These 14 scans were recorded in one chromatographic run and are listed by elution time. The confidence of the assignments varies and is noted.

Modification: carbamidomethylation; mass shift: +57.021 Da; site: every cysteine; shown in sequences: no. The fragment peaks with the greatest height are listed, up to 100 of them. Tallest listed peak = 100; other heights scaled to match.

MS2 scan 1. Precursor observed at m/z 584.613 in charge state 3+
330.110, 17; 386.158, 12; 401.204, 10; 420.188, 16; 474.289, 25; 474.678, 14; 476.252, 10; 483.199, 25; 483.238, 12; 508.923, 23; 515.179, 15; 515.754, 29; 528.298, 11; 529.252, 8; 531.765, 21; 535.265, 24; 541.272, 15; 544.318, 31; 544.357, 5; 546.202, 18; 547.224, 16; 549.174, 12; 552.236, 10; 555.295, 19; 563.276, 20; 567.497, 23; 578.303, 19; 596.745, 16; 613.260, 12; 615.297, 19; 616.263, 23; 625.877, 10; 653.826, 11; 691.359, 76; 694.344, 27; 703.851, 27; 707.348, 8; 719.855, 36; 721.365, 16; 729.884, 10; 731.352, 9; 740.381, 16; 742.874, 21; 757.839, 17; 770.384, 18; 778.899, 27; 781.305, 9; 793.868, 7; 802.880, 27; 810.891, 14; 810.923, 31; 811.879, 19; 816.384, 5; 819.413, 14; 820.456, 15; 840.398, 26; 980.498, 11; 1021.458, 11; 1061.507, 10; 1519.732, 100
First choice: MTNTDKQNQM[Oxidation]ANAIR
Confidence in the match: fairly high
PTMs: oxidation on M10; Cleavages seen: 6 of 14; Protein: Transketolase (tkt, Q57BF3)
Fragment annotation:
b3-NH3: 330.11
y5: 544.32
precursor-CH4SO+++: 563.28
y6: 691.36
y12-H2O++: 694.34
y14++: 810.89
y7: 819.41
y9: 1061.51
y13: 1519.73

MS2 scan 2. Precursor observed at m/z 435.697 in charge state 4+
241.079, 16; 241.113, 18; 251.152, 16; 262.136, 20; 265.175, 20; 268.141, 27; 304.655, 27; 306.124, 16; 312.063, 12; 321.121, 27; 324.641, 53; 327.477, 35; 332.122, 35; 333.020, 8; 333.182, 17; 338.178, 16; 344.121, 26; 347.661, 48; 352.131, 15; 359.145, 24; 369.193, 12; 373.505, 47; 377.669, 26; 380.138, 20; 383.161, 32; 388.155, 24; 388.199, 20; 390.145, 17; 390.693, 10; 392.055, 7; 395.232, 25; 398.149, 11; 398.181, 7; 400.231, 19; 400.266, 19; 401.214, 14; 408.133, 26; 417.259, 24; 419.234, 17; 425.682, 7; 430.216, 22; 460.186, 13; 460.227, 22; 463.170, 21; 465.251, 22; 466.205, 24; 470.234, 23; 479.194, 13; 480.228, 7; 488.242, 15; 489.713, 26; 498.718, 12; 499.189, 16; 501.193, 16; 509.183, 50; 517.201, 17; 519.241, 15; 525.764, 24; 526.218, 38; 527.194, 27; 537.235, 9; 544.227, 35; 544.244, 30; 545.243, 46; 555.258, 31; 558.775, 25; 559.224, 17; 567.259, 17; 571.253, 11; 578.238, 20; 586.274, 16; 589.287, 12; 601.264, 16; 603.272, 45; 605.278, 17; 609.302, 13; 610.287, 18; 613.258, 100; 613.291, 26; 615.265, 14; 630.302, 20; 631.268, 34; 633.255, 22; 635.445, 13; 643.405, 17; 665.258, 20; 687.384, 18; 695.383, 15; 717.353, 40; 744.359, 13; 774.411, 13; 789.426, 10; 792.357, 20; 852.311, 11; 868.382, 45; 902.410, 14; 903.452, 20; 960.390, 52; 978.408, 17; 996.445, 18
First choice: EREESIEEMHHADK
Confidence in the match: fairly high
PTMs: none; Cleavages seen: 6 of 13; Protein: Bacterioferritin (bfr, F8WJU0)
Fragment annotation:
y2: 262.14
b2-H2O: 268.14
y3: 333.18
y7-NH3++: 425.68
y4: 470.23
y8-H2O++: 489.71
y8++: 498.72
b4-H2O: 526.22
b4: 544.24
y9++: 555.26
y5-H2O: 589.29
b5-H2O: 613.26
b5: 631.27
b6: 744.36
y8-H2O: 978.41
y8: 996.45

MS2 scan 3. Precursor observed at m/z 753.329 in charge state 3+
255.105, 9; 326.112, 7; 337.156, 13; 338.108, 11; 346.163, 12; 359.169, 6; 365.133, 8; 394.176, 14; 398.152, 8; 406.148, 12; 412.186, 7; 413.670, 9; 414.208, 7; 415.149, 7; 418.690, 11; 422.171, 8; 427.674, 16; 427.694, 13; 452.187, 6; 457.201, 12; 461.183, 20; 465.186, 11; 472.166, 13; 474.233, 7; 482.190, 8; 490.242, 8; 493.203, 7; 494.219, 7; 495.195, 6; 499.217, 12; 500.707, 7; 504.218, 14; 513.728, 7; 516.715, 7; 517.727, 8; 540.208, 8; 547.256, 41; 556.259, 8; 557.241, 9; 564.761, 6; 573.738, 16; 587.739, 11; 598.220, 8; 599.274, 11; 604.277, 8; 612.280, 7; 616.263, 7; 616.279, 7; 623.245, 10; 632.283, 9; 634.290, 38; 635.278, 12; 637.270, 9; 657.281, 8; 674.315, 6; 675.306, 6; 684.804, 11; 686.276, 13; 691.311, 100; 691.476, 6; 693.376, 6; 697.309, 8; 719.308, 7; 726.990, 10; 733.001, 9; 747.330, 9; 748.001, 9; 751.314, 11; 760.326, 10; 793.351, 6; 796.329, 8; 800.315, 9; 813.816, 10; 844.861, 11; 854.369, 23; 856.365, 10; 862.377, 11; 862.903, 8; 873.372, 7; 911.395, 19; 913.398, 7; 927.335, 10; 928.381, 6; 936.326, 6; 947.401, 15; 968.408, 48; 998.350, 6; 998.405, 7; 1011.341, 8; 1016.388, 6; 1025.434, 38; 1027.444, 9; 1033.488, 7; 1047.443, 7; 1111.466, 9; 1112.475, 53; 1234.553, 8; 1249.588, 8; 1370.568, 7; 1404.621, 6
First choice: no reliable match

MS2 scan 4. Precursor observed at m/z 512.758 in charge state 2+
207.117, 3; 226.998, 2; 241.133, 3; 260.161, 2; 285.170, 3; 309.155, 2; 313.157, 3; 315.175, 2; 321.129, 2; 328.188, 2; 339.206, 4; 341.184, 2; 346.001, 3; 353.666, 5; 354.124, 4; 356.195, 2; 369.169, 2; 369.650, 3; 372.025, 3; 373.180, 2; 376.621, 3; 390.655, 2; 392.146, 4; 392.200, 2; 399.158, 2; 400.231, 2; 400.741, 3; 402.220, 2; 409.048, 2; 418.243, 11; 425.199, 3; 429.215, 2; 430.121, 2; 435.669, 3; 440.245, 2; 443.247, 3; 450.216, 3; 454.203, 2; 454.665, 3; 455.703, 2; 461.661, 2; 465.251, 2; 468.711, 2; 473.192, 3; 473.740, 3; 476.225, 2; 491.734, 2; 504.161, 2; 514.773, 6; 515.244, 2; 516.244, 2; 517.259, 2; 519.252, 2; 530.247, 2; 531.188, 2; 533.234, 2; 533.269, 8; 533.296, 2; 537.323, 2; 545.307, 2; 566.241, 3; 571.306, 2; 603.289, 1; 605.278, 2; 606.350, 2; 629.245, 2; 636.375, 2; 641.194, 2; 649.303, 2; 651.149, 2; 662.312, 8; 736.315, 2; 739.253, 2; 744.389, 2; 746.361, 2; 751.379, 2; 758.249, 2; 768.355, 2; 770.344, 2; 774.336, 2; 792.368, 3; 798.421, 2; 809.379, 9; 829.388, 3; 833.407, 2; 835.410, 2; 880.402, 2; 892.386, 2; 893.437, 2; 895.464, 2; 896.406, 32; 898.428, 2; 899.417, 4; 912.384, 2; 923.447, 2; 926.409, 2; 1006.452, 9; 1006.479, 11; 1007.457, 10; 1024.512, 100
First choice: KSFEDSVGR
Confidence in the match: fairly high
PTMs: none; Cleavages seen: 5 of 8; Protein: Pyruvate carboxylase (pyc, Q57BA2)
Fragment annotation:
y4-H2O: 400.23
y4: 418.24
y5-NH3: 516.24
y5: 533.27
y6: 662.31
y7: 809.38
y8: 896.41
precursor: 1024.51

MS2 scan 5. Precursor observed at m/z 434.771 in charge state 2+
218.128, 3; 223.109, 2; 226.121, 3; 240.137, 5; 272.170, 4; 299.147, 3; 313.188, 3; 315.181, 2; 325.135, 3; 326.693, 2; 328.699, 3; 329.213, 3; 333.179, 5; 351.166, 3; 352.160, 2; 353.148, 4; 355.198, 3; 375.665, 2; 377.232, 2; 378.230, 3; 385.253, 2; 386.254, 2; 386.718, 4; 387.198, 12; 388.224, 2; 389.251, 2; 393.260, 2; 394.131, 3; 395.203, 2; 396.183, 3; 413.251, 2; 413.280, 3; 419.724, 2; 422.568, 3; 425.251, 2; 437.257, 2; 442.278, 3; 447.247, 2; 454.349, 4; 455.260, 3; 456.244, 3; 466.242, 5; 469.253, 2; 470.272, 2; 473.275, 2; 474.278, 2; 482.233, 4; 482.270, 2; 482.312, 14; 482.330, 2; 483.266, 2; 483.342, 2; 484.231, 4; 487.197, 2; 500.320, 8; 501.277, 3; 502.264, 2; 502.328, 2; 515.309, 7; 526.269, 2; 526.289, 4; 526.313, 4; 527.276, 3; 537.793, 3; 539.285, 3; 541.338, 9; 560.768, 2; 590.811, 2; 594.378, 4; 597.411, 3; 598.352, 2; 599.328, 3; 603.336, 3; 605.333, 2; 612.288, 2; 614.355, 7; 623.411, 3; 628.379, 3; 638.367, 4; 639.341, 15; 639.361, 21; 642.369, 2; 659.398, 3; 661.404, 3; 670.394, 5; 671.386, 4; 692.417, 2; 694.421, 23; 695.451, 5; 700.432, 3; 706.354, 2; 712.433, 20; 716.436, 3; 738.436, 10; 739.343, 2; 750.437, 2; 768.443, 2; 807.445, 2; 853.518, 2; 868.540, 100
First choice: unidentified

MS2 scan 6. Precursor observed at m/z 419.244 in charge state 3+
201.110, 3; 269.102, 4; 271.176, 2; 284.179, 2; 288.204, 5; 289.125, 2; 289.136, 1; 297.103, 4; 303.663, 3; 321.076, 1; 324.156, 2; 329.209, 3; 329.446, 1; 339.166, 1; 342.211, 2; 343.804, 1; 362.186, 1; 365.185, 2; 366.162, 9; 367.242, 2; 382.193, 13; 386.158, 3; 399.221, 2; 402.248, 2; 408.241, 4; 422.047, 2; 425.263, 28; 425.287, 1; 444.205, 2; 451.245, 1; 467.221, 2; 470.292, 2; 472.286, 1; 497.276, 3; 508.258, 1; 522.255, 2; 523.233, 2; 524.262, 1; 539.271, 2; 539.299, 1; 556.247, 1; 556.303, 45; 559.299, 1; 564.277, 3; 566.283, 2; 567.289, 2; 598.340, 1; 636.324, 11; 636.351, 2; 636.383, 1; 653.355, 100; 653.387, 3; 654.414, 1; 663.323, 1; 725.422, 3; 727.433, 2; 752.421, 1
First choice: none found

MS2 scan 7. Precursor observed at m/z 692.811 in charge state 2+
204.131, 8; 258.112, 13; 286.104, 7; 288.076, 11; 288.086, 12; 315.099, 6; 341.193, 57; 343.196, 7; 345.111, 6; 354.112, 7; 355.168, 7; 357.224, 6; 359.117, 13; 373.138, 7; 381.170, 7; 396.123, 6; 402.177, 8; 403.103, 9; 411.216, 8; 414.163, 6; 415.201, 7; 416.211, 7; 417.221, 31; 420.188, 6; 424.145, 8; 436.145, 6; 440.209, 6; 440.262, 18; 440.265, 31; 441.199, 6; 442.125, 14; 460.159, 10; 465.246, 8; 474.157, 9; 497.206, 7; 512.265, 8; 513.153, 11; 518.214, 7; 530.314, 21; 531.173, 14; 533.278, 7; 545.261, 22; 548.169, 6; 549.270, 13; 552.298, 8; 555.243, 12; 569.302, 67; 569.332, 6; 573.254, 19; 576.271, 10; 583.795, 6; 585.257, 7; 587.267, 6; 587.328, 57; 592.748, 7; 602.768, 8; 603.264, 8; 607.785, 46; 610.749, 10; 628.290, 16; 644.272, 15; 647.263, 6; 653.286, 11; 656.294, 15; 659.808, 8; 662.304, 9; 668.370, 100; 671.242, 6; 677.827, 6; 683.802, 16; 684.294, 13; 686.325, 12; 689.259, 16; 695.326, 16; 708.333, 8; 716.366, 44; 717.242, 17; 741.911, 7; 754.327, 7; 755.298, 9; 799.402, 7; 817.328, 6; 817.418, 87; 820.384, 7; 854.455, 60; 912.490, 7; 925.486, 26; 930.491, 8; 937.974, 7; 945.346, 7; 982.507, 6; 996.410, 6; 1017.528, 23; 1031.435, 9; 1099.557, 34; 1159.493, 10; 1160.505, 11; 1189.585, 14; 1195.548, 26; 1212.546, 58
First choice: unassigned

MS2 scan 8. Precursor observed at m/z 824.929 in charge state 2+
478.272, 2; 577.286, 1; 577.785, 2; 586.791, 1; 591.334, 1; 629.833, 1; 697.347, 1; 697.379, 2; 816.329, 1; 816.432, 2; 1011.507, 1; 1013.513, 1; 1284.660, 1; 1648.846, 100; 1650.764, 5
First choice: YAGRPAAASPATGLMSK
Confidence in the match: low
Fragment annotation:
y4: 478.27
b13-H2O++: 577.29
b13-NH3++: 577.79
b11: 1013.51
b14: 1284.66
precursor: 1648.85

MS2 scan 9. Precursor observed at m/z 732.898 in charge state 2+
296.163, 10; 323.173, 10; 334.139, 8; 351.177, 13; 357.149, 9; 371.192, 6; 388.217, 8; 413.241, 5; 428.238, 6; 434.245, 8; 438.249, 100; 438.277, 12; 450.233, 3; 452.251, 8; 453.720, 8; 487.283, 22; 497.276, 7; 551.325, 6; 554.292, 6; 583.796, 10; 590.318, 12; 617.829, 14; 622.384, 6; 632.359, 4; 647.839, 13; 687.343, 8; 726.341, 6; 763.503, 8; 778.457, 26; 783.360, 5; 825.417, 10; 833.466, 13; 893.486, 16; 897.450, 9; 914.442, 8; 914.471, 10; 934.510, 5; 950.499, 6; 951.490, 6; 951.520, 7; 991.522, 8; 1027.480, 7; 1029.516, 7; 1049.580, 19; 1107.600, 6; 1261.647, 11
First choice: NDTIKDFADLKGK
Confidence in the match: very low
Could also be: LGSTGVGNGVAIPHGK with an M+1 precursor (very low)
More than one peptide fits the precursor and some of the fragments.
Fragment annotation under the best match:
b5-H2O: 554.29
b6: 687.34
y7: 778.46
y8: 893.49
b11: 1261.65

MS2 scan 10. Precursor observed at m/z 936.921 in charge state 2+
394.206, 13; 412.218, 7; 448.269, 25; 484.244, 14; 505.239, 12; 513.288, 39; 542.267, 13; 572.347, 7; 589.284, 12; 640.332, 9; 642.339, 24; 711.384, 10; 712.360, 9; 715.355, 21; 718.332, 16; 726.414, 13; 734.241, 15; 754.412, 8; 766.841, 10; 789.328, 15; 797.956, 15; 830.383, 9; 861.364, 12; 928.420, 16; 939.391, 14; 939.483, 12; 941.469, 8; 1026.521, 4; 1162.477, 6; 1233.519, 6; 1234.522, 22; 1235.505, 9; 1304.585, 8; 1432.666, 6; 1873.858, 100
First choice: GPVSAEVAATEYEQM[Oxidation]M[Oxidation]K
Confidence in the match: fairly high
PTMs: oxidation on M15 and oxidation on M16; Cleavages seen: 7 of 16; Protein: Probable transaldolase (tal, Q57B82)
Fragment annotation:
b5-H2O: 394.21
b5: 412.22
b7: 640.33
y13++: 766.84
y6: 861.36
precursor-NH3++: 928.42
y9: 1162.48
y10: 1233.52
b13: 1304.59
b14: 1432.67

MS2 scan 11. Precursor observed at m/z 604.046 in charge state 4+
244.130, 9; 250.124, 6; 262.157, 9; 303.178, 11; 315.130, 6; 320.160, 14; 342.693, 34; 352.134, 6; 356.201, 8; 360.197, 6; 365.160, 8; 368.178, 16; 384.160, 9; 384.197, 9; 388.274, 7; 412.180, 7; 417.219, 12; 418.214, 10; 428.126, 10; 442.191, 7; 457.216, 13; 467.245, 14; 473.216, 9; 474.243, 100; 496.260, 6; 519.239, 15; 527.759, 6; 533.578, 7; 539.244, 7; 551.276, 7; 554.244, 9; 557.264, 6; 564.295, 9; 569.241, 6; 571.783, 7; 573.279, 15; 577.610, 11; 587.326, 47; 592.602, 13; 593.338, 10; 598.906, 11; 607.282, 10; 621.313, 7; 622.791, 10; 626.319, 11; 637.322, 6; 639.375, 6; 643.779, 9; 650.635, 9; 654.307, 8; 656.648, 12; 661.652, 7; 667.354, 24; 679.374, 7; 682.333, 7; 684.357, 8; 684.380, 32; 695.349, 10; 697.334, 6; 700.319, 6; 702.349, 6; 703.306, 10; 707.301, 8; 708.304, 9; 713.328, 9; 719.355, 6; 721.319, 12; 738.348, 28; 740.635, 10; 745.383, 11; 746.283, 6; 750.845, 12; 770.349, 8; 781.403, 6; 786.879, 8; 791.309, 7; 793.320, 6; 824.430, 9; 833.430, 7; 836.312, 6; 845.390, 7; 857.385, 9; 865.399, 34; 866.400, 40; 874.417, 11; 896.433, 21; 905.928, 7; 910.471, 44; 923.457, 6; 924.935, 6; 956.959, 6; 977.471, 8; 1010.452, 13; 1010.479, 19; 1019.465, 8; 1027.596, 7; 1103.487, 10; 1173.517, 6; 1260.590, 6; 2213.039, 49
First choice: SLMVHVGGDNYSDKPEPLGGGGAR
Confidence in the match: high
PTMs: none; Cleavages seen: 17 of 23; Protein: Superoxide dismutase [Cu-Zn] (sodC, P15453)
Fragment annotation:
DK internal: 244.13
y3: 303.18
y8++: 342.69
y4: 360.20
MVH internal: 368.18
y5: 417.22
y6-NH3: 457.22
MVHV internal: 467.25
y6: 474.24
y7: 587.33
y20+++: 661.65
b6: 667.35
y8: 684.38
y14++: 702.35
y22+++: 738.35
y15-NH3++: 750.85
b8: 781.40
y17++: 845.39
b16++: 865.40
b9: 896.43
y10: 910.47
y19++: 923.46
b10: 1010.48
b11: 1173.52
b12: 1260.59
y22: 2213.04

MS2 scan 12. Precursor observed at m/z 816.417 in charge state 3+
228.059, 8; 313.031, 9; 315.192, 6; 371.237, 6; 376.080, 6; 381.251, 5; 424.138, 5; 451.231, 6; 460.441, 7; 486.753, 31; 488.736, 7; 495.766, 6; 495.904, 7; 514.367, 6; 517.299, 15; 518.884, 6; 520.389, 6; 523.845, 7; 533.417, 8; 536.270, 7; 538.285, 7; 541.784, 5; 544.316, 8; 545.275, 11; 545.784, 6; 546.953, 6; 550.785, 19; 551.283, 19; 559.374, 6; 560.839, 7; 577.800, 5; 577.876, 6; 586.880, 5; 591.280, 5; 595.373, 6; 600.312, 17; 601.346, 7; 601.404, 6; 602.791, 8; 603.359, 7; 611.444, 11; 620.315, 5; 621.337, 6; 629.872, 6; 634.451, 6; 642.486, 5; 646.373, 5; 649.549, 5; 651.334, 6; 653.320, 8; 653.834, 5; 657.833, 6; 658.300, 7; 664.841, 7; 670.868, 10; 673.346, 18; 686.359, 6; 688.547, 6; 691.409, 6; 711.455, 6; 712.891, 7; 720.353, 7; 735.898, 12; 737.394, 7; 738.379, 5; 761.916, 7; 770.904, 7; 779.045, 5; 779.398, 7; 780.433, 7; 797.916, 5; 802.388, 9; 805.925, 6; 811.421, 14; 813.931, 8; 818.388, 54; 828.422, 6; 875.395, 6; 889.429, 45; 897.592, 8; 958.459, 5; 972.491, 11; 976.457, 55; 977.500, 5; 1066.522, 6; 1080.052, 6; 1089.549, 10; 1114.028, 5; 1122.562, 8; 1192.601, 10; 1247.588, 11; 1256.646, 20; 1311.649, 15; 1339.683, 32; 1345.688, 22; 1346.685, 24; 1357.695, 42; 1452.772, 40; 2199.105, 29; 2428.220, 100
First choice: unidentified

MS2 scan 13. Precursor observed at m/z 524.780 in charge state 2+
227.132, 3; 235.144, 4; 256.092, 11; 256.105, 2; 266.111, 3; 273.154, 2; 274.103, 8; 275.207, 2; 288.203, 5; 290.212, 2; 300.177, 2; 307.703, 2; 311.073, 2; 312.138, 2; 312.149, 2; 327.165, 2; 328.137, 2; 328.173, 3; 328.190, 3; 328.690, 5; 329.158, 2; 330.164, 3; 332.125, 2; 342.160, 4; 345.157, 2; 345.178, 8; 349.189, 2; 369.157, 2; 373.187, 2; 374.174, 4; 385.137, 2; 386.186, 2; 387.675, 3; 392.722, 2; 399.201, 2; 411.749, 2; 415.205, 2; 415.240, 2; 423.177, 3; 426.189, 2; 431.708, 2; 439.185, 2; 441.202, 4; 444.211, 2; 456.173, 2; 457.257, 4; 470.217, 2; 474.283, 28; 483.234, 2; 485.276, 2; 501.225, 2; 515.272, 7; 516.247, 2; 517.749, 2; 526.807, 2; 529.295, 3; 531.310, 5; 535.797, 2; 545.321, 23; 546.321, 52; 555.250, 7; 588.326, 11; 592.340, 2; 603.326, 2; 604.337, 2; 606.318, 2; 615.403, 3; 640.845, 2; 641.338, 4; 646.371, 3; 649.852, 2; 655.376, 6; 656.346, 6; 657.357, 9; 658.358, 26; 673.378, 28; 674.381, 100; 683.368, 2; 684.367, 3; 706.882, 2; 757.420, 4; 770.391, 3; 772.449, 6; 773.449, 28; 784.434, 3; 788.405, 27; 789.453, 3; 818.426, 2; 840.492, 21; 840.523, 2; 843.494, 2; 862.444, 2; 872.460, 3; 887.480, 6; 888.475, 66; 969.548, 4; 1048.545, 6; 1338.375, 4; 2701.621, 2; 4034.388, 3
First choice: unknown
Several fragments fit a peptide of similar m/z: GTDVQAWIR [z=2] - b3 274.10, y2 288.20, y3 474.28, y4 545.32, y5 673.38, y6 772.45

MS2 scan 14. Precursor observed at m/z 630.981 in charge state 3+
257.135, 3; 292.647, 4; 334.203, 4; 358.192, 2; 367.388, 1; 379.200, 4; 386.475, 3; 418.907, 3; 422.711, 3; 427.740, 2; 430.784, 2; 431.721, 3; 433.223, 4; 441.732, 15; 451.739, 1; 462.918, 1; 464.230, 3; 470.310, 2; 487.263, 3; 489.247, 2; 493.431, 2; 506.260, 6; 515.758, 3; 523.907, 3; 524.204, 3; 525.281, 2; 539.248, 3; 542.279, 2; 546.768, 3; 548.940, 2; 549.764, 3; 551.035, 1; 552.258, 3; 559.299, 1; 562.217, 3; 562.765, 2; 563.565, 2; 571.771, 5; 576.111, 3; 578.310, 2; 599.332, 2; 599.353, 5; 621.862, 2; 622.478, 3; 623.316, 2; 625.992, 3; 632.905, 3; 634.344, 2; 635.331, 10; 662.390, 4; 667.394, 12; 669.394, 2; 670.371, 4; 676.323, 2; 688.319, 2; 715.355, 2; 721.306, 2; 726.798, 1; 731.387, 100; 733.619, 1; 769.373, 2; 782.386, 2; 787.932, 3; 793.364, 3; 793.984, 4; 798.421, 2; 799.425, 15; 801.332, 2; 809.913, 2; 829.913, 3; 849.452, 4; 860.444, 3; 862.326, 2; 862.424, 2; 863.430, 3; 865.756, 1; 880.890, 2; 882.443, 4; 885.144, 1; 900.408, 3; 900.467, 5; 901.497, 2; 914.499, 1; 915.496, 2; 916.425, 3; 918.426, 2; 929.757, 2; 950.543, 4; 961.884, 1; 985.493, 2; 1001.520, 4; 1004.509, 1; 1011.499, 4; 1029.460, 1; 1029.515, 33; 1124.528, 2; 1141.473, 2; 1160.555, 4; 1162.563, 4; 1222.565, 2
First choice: KELDIAETEMPGLM[Oxidation]AAR
Confidence in the match: high
PTMs: oxidation on M14; Cleavages seen: 8 of 16; Protein: Adenosylhomocysteinase (ahcY, Q57AG3)
Fragment annotation:
y8++: 431.72
b8-H2O++: 441.73
y4: 464.23
b9-H2O++: 506.26
y10++: 546.77
b10-H2O++: 571.77
b5: 599.33
y6: 634.34
y7-CH4SO: 667.39
b6: 670.37
y7: 731.39
b7-NH3: 782.39
b7: 799.43
y8: 862.42
b8-H2O: 882.44
b8: 900.47
a9: 1001.52
b9-H2O: 1011.50
b9: 1029.52
b10: 1160.56

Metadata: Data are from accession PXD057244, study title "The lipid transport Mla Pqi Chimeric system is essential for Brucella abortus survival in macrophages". Origin (species): Brucella abortus. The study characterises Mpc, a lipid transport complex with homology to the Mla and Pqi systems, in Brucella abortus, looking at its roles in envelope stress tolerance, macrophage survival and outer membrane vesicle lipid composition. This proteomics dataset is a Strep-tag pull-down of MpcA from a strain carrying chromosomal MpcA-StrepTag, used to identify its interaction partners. Enzymatic digestion was performed using trypsin. These spectra were measured on timsTOF Pro.